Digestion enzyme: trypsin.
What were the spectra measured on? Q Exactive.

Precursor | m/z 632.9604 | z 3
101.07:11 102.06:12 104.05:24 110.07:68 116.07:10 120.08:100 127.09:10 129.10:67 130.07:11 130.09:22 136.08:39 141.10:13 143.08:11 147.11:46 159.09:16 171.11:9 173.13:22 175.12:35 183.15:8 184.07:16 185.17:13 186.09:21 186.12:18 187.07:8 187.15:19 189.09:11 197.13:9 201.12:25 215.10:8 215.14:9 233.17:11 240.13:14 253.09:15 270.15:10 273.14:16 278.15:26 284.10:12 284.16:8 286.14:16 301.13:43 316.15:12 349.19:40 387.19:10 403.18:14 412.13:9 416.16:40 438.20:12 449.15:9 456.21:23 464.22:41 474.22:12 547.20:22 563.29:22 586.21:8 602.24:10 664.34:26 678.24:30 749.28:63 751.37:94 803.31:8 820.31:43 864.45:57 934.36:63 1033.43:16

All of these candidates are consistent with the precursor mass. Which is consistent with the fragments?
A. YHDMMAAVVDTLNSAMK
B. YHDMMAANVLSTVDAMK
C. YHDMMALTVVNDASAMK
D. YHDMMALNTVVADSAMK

YHDMMAANVLSTVDAMK, option B. Looking at matched b and y ions, we get 9 for A, 16 for B, 8 for C and 8 for D.

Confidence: 0.99
Peak identities: 104.05 imm(M) | 110.07 imm(H) | 129.10 y1-H2O | 130.09 y1-NH3 | 136.08 imm(Y) | 143.08 internal-AA | 147.11 y1 | 173.13 internal-LS-CO | 186.09 internal-AN | 187.07 internal-DA | 189.09 internal-ST | 201.12 internal-LS | 215.10 internal-VD | 253.09 internal-HD | 273.14 a2 | 278.15 y2 | 286.14 internal-VDA | 301.13 b2 | 316.15 internal-TVD | 349.19 y3 | 387.19 internal-TVDA | 403.18 internal-STVD | 416.16 b3 | 449.15 internal-DMMA | 464.22 y4 | 547.20 b4 | 563.29 y5 | 664.34 y6 | 678.24 b5 | 749.28 b6 | 751.37 y7 | 820.31 b7 | 864.45 y8 | 934.36 b8 | 1033.43 b9